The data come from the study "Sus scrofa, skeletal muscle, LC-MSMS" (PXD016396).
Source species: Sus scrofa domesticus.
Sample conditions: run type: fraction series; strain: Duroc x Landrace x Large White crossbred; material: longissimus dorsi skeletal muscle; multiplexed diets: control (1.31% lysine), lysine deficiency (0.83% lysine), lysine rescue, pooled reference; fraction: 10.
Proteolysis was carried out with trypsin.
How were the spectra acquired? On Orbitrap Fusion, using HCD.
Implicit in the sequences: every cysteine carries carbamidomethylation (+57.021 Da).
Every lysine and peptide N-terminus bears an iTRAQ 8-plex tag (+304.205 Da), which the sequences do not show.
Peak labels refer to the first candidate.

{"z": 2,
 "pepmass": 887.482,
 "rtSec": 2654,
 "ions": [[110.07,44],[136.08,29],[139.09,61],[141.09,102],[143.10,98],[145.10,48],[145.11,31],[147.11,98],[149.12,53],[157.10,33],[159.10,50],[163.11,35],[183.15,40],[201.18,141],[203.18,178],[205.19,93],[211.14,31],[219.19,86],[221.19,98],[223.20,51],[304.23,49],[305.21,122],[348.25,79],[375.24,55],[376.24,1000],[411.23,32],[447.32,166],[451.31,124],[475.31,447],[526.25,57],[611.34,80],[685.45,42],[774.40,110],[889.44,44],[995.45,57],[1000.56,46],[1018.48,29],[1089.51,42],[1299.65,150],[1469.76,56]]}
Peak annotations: 451.31 -> y1 | 611.34 -> y2 | 774.40 -> y3 | 889.44 -> y4 | 1018.48 -> y5 | 1089.51 -> y6 | 1299.65 -> y8 | 376.24 -> b1 | 475.31 -> b2 | 685.45 -> b4 | 1000.56 -> b7 | 348.25 -> a1 | 447.32 -> a2 | 136.08 -> imm Y
ID: AVPLAEDYCK (99%)
Modified residues: only the fixed ones
Formula: C65[13C]14H128N18[15N]2O23S
Theoretical neutral mass: 1772.9592 Da
Matched intensity: 57%
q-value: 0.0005
Source protein: Inactive ADP-ribosyltransferase ARH2 (ADPRHL1, A0A4X1U197)
Species: Sus scrofa
Measured neutral mass: 1772.949 Da
Residues whose order the peaks leave open: P3-L4